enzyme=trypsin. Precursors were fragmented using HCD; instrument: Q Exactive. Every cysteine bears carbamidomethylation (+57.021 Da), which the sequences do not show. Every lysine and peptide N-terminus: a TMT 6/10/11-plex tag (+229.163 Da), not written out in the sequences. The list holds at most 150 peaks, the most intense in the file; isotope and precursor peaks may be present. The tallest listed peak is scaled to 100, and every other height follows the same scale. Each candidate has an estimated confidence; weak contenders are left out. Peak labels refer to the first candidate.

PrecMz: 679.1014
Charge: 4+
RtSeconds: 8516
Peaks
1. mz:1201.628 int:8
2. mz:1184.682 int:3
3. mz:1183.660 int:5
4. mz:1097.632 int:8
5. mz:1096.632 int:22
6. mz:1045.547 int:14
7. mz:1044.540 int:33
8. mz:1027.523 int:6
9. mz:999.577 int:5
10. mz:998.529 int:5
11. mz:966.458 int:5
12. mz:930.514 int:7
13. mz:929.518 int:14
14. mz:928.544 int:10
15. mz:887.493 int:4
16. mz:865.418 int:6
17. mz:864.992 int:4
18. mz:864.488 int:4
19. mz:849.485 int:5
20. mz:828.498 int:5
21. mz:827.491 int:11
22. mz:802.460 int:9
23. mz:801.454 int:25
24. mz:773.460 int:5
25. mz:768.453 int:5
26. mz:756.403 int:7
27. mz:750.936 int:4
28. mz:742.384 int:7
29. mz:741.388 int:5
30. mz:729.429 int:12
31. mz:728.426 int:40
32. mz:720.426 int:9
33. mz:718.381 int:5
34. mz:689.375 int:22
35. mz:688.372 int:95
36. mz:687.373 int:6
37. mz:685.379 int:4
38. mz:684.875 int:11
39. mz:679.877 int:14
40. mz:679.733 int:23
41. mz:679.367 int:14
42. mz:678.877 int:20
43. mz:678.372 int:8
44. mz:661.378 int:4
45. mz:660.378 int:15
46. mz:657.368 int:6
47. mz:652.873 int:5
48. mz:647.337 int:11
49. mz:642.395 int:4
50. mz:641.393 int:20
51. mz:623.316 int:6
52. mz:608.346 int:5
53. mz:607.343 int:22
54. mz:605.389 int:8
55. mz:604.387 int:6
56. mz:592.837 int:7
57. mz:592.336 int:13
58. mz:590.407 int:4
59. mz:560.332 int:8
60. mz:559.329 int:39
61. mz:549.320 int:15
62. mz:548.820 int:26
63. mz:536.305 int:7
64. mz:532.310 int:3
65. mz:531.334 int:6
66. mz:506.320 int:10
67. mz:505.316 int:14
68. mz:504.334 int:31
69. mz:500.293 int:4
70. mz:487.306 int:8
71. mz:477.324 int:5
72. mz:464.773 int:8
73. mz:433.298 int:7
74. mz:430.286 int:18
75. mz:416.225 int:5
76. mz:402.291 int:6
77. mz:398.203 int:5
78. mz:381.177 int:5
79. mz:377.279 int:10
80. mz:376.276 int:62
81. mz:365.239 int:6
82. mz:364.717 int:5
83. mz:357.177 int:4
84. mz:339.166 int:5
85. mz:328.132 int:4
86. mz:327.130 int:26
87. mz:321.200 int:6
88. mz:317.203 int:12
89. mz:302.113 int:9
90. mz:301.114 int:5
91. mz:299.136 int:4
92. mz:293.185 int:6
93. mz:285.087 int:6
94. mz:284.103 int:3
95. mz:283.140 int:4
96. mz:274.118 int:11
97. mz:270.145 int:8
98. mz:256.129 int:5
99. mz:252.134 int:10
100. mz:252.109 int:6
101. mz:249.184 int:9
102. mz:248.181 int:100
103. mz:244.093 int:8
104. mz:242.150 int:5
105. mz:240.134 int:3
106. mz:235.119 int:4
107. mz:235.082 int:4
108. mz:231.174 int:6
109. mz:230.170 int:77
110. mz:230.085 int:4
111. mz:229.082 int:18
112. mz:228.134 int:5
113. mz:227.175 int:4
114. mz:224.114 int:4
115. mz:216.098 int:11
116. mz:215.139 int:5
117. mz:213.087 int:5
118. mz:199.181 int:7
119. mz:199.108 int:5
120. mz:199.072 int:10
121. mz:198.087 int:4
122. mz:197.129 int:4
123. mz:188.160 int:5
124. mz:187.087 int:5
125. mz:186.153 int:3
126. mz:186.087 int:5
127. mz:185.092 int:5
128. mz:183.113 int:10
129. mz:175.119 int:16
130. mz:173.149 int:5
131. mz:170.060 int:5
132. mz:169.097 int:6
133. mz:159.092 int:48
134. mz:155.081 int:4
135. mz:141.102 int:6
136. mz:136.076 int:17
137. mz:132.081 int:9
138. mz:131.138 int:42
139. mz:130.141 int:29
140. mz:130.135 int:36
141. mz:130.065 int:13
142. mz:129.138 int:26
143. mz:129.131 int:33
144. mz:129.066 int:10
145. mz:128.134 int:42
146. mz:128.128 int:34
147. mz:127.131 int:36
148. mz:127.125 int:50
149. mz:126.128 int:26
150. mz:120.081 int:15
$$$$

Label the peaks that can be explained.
[(376.276, "y1"), (504.334, "y2"), (641.393, "y3"), (321.200, "y3(2+)"), (728.426, "y4"), (364.717, "y4(2+)"), (827.491, "y5"), (928.544, "y6"), (464.773, "y6(2+)"), (999.577, "y7"), (500.293, "y7(2+)"), (1096.632, "y8"), (548.820, "y8(2+)"), (1183.660, "y9"), (592.336, "y9(2+)"), (684.875, "y11(2+)"), (742.384, "y12(2+)"), (317.203, "b1"), (430.286, "b2"), (559.329, "b3"), (688.372, "b4"), (801.454, "b5"), (929.518, "b6"), (1044.540, "b7"), (487.306, "y2-NH3"), (1027.523, "b7-NH3"), (402.291, "a2"), (531.334, "a3"), (660.378, "a4"), (773.460, "a5"), (141.102, "PA-CO internal"), (169.097, "PA internal"), (185.092, "SP internal"), (186.087, "GQ internal"), (198.087, "QS-H2O internal"), (216.098, "QS internal"), (242.150, "LQ internal"), (244.093, "QD internal"), (252.134, "PAT-H2O internal"), (256.129, "SPA internal"), (270.145, "PAT internal"), (274.118, "DW-CO internal"), (301.114, "DGQ internal"), (302.113, "DW internal"), (357.177, "LQD internal"), (159.092, "imm(W)"), (230.170, "tag ion"), (126.128, "tag reporter"), (127.125, "tag reporter"), (127.131, "tag reporter"), (128.128, "tag reporter"), (128.134, "tag reporter"), (129.131, "tag reporter"), (129.138, "tag reporter"), (130.135, "tag reporter"), (130.141, "tag reporter"), (131.138, "tag reporter"), (231.174, "tag ion M+1"), (377.279, "y1 M+1"), (549.320, "y8(2+) M+1"), (560.332, "b3 M+1"), (592.837, "y9(2+) M+1"), (642.395, "y3 M+1"), (661.378, "a4 M+1"), (685.379, "y11(2+) M+1"), (689.375, "b4 M+1"), (729.429, "y4 M+1"), (802.460, "b5 M+1"), (828.498, "y5 M+1"), (930.514, "b6 M+1"), (1045.547, "b7 M+1"), (1097.632, "y8 M+1")]

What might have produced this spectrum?
SIEELQDWDGQSPATVSHQK (confidence 99%)

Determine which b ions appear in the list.
b1, b2, b3, b4, b5, b6 and b7.

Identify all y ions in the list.
y1, y2, y3, y4, y5, y6, y7, y8, y9, y11 and y12.

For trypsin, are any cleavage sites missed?
No missed cleavages.